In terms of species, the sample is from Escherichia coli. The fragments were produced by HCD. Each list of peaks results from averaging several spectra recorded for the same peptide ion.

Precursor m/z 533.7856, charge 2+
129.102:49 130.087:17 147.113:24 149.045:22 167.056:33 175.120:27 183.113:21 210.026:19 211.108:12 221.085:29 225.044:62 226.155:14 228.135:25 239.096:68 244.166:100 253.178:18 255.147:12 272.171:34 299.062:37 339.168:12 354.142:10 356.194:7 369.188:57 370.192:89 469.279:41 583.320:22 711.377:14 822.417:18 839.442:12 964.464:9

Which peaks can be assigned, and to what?
129.10 [y1-H2O] | 130.09 [y1-NH3] | 147.11 [y1] | 211.11 [b2-NH3] | 226.16 [y2-H2O] | 228.14 [b2] | 244.17 [y2] | 339.17 [b3-NH3] | 356.19 [b3] | 469.28 [y4] | 583.32 [y5] | 711.38 [y6] | 822.42 [y7-NH3] | 839.44 [y7]

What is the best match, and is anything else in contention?
LNQQNPQPK, probability 99%

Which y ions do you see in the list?
y1, y2, y4, y5, y6 and y7.